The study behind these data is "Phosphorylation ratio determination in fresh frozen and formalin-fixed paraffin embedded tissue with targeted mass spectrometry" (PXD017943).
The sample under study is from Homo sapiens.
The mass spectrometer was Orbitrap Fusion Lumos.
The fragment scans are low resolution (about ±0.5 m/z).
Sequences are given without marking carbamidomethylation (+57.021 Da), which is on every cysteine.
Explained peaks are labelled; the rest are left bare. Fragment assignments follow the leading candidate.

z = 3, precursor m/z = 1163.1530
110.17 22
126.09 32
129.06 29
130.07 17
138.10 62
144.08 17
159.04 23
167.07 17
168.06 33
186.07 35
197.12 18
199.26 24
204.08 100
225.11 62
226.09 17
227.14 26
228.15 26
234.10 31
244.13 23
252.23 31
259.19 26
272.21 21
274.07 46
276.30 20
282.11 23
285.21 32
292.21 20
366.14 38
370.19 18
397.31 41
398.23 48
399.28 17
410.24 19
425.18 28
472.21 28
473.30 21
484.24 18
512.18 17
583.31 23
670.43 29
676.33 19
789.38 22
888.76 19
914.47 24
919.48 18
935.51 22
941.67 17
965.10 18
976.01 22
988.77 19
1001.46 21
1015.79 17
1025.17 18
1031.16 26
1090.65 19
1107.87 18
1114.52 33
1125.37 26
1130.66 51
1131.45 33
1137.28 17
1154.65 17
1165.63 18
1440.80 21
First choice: not identified
Observed mass: 3486.437 Da